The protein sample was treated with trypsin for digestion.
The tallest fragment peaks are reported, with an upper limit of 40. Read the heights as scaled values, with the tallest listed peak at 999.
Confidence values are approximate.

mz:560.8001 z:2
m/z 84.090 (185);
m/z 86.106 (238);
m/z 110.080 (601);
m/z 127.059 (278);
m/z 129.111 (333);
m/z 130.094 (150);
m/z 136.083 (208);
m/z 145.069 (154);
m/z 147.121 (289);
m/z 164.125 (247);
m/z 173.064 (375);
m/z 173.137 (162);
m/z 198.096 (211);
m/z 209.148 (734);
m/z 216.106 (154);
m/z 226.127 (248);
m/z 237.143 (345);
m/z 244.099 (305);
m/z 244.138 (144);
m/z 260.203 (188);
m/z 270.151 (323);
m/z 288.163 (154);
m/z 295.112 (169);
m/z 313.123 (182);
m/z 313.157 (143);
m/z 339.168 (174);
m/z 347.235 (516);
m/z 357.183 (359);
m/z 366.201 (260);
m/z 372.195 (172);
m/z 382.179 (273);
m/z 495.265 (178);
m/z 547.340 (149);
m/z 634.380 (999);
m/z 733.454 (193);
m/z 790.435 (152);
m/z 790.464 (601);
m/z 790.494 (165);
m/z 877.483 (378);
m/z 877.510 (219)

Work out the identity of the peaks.
- b_3, 244.099
- y_2, 260.203
- y_3, 347.235
- y_5, 547.340
- y_6, 634.380
- y_7, 733.454
- y_8, 790.464
- y_9, 877.510

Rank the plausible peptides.
GDASGVSSLSIK
Certainty: 99%
Alternatives: none

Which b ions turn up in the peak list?
b3.